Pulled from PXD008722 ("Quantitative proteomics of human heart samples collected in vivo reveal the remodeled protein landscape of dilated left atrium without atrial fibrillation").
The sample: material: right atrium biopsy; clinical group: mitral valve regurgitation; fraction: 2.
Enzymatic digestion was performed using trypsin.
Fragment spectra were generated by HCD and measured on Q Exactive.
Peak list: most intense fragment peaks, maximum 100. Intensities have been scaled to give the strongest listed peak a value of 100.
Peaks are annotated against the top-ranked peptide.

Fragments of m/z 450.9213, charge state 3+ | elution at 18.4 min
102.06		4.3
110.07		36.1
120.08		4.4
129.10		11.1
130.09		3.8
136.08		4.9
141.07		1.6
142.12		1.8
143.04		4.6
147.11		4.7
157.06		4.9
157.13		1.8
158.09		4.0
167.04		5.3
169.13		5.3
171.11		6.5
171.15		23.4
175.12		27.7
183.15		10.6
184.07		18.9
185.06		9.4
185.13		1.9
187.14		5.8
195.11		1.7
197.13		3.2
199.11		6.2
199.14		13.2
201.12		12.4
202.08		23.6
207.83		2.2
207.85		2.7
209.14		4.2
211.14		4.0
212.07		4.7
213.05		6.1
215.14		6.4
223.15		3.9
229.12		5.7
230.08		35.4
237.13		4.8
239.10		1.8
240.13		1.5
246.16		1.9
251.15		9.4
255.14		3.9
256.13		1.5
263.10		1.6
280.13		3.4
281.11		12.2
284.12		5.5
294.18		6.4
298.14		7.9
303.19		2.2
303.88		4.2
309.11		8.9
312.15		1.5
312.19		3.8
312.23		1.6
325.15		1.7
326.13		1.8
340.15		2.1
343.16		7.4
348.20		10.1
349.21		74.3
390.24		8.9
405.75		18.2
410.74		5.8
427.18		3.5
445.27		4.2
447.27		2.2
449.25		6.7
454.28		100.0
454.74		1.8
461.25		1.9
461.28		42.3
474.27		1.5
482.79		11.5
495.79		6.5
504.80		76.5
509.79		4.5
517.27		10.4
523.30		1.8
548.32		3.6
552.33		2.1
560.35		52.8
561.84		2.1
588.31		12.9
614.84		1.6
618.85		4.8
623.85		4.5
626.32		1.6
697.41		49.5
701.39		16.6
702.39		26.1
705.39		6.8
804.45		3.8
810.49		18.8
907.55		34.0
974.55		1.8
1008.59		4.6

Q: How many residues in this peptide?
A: Residues: 12.

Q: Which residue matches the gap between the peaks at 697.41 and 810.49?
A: Gap 113.08: leucine or isoleucine (L/I), residue mass 113.08.

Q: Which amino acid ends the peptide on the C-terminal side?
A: Arginine, written R.

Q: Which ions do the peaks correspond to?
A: immonium H at 110.07; y1-NH3 at 158.09; internal VA at 171.11; y1 at 175.12; internal PL-CO at 183.15; internal IT-CO at 187.14; internal IT-H2O at 197.13; internal TP at 199.11; internal DI-CO at 201.12; a2 at 202.08; internal HV-CO at 209.14; internal PL at 211.14; b2-H2O at 212.07; b2-NH3 at 213.05; internal IT at 215.14; internal LH-CO at 223.15; internal DI at 229.12; b2 at 230.08; internal HV at 237.13; internal LH at 251.15; internal ITP-H2O at 294.18; internal ITP at 312.19; b3-H2O at 325.15; b3-NH3 at 326.13; b3 at 343.16; internal PLH at 348.20; y6++ at 349.21; y3 at 390.24; y7++ at 405.75; b4-NH3 at 427.18; y8-H2O++ at 445.27; internal PLHV at 447.27; internal TPLH at 449.25; y8++ at 454.28; y4 at 461.28; y9-H2O++ at 495.79; y9++ at 504.80; y10-H2O++ at 552.33; y5 at 560.35; y11++ at 618.85; y6 at 697.41; y7 at 810.49; y8 at 907.55; y9 at 1008.59

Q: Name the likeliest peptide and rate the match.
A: NDITPLHVASKR (0.99)
Probable second peptide in the scan: VVLASASPR, charge 2, m/z 450.27; its peaks: b2 at 199.14; b3 at 312.23; y5 at 517.27; y6 at 588.31; y7 at 701.39